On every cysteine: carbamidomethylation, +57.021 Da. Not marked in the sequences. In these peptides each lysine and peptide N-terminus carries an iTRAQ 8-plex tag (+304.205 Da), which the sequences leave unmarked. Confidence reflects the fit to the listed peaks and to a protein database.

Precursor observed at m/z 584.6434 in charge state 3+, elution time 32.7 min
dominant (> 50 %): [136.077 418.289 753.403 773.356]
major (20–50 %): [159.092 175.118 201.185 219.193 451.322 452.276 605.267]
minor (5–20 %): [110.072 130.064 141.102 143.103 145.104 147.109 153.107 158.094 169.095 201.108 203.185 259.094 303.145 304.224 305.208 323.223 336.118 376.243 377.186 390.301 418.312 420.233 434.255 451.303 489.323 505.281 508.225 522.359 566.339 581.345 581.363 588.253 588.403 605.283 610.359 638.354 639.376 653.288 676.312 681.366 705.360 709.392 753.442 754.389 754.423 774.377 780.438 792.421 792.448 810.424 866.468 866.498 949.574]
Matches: {"IYGDIIPAPMSDR": "99%"}
Mods: only the fixed ones
Elemental formula: C71[13C]7H126N19[15N]O23S
Mass error: -8.4 ppm
Intensity explained: 40%
Backbone bonds with an ion: 9 of 12
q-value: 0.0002
Order taken from the database: G3-D4, M10-D12
Assignments: Y immonium 136.077 | y(1)-NH3 158.094 | y(1) 175.118 | y(5)^2 303.145 | internal YGD 336.118 | a(1) 390.301 | b(1) 418.289 | y(4) 508.225 | b(2) 581.363 | y(5)-NH3 588.253 | y(5) 605.267 | y(6) 676.312 | b(4) 753.403 | y(7) 773.356 | b(5) 866.498

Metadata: Organism: Arachis hypogaea. Conditions of this sample: run type: fraction series; material: shell; extract: high-pH reversed-phase peptide fraction; itraq channels: mixed treatment conditions. Enzyme: trypsin. Note that the instrument was TripleTOF 5600.